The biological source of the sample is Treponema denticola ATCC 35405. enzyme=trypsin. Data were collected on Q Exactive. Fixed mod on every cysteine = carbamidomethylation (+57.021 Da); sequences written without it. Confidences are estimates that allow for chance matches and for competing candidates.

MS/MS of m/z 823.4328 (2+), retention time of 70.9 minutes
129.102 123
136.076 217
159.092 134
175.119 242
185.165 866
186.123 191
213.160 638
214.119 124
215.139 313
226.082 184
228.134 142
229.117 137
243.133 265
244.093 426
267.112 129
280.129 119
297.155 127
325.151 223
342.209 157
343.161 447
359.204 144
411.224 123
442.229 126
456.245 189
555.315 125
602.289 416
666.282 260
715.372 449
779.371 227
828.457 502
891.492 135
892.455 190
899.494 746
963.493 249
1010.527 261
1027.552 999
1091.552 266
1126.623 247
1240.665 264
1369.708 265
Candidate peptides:
- IVENVQALINETM(ox)R (high, 99%)
Mods: oxidation on M13; Formula: C69H120N20O24S; Calculated mass: 1644.8505 Da; Observed mass: 1644.851 Da; Order not shown by the fragments: I1-V2, E3-N4, N10-M13
Explained peaks:
175.12: y1
666.28: y5
779.37: y6
892.46: y7
963.49: y8
1091.55: y9
213.16: b2
456.25: b4
555.32: b5
359.20: y3-CH4SO
602.29: y5-CH4SO
715.37: y6-CH4SO
828.46: y7-CH4SO
899.49: y8-CH4SO
1027.55: y9-CH4SO
1126.62: y10-CH4SO
1240.67: y11-CH4SO
1369.71: y12-CH4SO
185.17: a2
325.15: int. VEN-H2O
343.16: int. VEN
442.23: int. VENV